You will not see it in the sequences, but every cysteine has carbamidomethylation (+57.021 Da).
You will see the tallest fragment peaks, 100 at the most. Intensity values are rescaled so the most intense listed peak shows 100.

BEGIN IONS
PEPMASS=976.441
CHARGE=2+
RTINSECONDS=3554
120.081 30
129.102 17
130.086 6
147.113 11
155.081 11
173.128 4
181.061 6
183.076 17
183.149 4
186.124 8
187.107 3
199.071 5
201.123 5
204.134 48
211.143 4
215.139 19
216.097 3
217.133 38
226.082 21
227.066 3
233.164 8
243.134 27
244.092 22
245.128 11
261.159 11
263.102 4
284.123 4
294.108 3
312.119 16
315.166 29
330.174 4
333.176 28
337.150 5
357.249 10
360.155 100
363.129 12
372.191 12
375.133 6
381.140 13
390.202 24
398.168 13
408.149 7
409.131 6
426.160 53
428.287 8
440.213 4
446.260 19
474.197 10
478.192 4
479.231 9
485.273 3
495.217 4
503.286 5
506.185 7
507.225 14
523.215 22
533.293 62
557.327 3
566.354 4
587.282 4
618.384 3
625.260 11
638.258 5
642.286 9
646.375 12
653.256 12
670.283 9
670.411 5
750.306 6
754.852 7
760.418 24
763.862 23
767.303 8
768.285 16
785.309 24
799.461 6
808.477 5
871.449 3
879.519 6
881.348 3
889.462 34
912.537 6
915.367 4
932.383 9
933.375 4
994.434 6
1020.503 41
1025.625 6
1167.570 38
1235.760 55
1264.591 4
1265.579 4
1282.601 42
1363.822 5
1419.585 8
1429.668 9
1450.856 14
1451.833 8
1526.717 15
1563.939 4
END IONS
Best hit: (pyro)-QAENPFDFMENISLEGK
Conf.: 99%
Monoisotopic mass: 1950.8669 Da
Backbone bonds with an ion: 15 of 16
From protein: Ribonucleoside-diphosphate reductase subunit M2 B (RRM2B, Q7LG56)
Protein positions: 304-320
Species: Homo sapiens
Fragment ions: 147.113 is y1, 204.134 is y2, 333.176 is y3, 446.260 is y4, 533.293 is y5, 646.375 is y6, 760.418 is y7, 889.462 is y8, 1020.503 is y9, 1167.570 is y10, 1282.601 is y11, 1429.668 is y12, 1526.717 is y13, 763.862 is y13++, 183.076 is b2, 312.119 is b3, 426.160 is b4, 523.215 is b5, 670.283 is b6, 785.309 is b7, 932.383 is b8, 1419.585 is b12, 129.102 is y1-H2O, 130.086 is y1-NH3, 186.124 is y2-H2O, 187.107 is y2-NH3, 315.166 is y3-H2O, 871.449 is y8-H2O, 1264.591 is y11-H2O, 1265.579 is y11-NH3, 754.852 is y13-H2O++, 294.108 is b3-H2O, 408.149 is b4-H2O, 409.131 is b4-NH3, 506.185 is b5-NH3, 653.256 is b6-NH3, 767.303 is b7-H2O, 768.285 is b7-NH3, 155.081 is a2, 284.123 is a3, 398.168 is a4, 495.217 is a5, 642.286 is a6, 173.128 is internal IS-CO, 201.123 is internal IS, 215.139 is internal LE-CO, 216.097 is internal EN-CO, 217.133 is internal PF-CO, 226.082 is internal EN-H2O, 243.134 is internal LE, 244.092 is internal EN, 245.128 is internal PF, 263.102 is internal FD, 360.155 is internal PFD, 375.133 is internal MEN, 474.197 is internal NPFD, 507.225 is internal PFDF, 120.081 is F immonium

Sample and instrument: The sample was taken from Homo sapiens. The fragmentation method was HCD.